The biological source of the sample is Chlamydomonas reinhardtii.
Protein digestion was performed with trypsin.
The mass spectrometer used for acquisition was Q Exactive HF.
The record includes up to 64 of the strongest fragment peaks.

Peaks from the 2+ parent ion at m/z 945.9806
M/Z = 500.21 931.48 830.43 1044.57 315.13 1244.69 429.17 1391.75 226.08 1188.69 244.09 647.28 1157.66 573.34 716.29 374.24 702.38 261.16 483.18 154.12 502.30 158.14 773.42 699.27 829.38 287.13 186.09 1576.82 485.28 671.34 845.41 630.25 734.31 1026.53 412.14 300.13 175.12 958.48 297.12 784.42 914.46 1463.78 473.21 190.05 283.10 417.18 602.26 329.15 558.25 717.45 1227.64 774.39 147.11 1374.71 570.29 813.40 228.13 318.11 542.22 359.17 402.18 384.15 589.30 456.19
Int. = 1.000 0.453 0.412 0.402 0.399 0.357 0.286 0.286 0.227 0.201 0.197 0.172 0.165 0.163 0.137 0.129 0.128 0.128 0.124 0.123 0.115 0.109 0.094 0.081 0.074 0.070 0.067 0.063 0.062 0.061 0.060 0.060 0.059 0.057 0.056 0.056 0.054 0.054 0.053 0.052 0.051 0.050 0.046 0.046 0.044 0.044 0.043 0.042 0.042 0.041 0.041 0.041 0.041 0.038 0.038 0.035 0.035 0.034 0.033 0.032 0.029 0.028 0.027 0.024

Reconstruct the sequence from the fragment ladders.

Taking the precursor at m/z 945.9806 with its charge of 2+, we get a neutral mass of 1889.947 Da.

y series (read from the C-terminus; start 19.018, water plus a proton):
y1 147.11: +128.09 = K
y2 261.16: +114.05 = N
y3 374.24: +113.08 = L/I
y4 502.30: +128.06 = Q
y5 573.34: +71.04 = A
y6 702.38: +129.04 = E
y7 773.42: +71.04 = A
y8 830.43: +57.01 = G
y9 931.48: +101.05 = T
y10 1044.57: +113.09 = L/I
y11 1157.66: +113.09 = L/I
y12 1244.69: +87.03 = S
y13 1391.75: +147.06 = F
Step from the final y ion to the whole peptide (MH+): 499.20 = an unassigned stretch

b ions: N-terminus first, starting mass one proton (1.007):
b2 244.09: +243.08 = possibly D + Q, or E + N, or G + W (order not shown)
b3 315.13: +71.04 = A
b4 429.17: +114.04 = N
b5 500.21: +71.04 = A
b6 647.28: +147.07 = F
b7 734.31: +87.03 = S

That gives {243.08}ANAFSLLTGAEAQLNK; these steps do not settle the rest. Leu and Ile weigh the same, so both are written L.

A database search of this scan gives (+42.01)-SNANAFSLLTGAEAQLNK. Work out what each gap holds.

Gap 243.08 -> (+42.01)-SN (243.086)
Its calculated mass is 1889.948 Da, and the precursor gives 1889.947.

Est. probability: 99%
Peaks accounted for: 147.11 y1 +K, 261.16 y2 +N, 374.24 y3 +L, 502.30 y4 +Q, 573.34 y5 +A, 702.38 y6 +E, 773.42 y7 +A, 830.43 y8 +G, 931.48 y9 +T, 1044.57 y10 +L, 1157.66 y11 +L, 1244.69 y12 +S, 1391.75 y13 +F, 244.09 b2 +(+42.01)-SN, 315.13 b3 +A, 429.17 b4 +N, 500.21 b5 +A, 647.28 b6 +F, 734.31 b7 +S, 914.46 y9-NH3, 1374.71 y13-NH3, 226.08 b2-H2O, 297.12 b3-H2O, 412.14 b4-NH3, 483.18 b5-NH3, 630.25 b6-NH3, 716.29 b7-H2O, 829.38 b8-H2O, 287.13 a3, 186.09 int(NA), 228.13 int(LN), 300.13 int(NAN), 329.15 int(EAQ)